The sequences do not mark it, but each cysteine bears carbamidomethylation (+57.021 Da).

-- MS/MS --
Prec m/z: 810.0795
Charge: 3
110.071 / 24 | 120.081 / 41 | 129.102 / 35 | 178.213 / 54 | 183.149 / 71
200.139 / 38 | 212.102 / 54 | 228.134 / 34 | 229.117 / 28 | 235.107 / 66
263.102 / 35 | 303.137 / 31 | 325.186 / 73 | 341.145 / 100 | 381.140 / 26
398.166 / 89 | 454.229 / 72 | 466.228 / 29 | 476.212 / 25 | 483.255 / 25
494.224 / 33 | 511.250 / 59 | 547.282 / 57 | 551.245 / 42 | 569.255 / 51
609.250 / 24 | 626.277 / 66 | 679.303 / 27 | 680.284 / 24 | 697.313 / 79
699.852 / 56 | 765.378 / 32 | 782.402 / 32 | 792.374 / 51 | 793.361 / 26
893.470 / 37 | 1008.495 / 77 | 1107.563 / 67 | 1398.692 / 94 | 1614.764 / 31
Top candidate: not identified
Neutral mass: 2427.217 Da

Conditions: Material from Borreliella burgdorferi was analysed.